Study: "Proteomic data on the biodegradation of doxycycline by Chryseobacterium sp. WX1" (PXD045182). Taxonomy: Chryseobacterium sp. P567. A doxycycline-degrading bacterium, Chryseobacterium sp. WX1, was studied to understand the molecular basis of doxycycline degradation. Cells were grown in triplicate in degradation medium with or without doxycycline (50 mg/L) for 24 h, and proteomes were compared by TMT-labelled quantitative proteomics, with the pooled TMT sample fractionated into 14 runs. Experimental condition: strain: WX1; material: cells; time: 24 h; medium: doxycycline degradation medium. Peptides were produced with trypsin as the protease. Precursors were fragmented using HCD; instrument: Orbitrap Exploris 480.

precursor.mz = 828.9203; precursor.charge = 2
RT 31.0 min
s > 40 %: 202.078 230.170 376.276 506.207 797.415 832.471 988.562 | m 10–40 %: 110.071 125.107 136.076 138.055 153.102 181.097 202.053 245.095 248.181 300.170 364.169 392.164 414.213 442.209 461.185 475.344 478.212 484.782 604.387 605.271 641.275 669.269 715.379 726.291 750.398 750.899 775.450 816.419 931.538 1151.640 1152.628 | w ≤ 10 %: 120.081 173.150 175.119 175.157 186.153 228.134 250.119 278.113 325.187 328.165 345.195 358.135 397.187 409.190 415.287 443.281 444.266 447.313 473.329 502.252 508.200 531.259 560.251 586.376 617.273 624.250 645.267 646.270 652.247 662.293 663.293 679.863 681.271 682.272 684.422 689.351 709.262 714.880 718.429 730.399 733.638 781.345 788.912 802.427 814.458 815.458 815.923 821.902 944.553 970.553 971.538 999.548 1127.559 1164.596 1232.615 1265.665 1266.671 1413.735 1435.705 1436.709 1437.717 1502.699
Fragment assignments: 832.471 [y6] | 376.276 [y1] | 506.207 [b4] | 230.170 [intact tag] | 988.562 [y8] | 245.095 [b2] | 392.164 [b3] | 364.169 [a3] | 475.344 [y2] | 478.212 [a4] | 669.269 [b5] | 775.450 [y5] | 604.387 [y3] | 931.538 [y7] | 726.291 [b6] | 136.076 [imm. Y] | 641.275 [a5] | 709.262 [b6-NH3] | 718.429 [y4] | 1266.671 [y10 iso1] | 971.538 [y8-NH3] | 250.119 [NY-CO internal] | 652.247 [b5-NH3] | 278.113 [NY internal] | 814.458 [y6-H2O] | 586.376 [y3-H2O] | 1265.665 [y10] | 120.081 [imm. F] | 970.553 [y8-H2O] | 358.135 [GGNE internal]
Possible peptides:
  [Acetyl]-AMFNYGVGGNEVK[TMT6plex] [high, 90%]
Theoretical neutral mass: 1655.8180 Da
Share of listed intensity explained: 53%
Observed mass: 1655.826 Da